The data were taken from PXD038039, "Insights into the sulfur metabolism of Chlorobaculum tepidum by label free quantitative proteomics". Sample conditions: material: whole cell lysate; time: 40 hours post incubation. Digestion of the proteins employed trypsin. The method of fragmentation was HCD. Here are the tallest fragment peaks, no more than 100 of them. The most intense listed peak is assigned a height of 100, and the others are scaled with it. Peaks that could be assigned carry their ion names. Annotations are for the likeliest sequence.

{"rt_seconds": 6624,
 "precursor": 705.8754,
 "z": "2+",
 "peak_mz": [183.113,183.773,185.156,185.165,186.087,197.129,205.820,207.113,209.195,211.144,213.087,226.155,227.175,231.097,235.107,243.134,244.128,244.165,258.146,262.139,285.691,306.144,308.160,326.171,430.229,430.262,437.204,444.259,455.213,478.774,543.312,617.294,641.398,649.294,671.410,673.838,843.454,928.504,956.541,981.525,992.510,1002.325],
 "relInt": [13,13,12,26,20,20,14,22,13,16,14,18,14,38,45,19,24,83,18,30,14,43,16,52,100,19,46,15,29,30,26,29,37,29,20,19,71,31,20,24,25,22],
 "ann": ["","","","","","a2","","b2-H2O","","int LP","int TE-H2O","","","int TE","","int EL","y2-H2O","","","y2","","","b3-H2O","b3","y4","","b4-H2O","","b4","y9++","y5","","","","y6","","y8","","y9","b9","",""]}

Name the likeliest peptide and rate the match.
* (pyro)-QLTELGDKLPADK	99%

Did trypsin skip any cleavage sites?
1, located after K8.

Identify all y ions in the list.
y2, y4, y5, y6, y8 and y9.

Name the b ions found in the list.
b3, b4 and b9.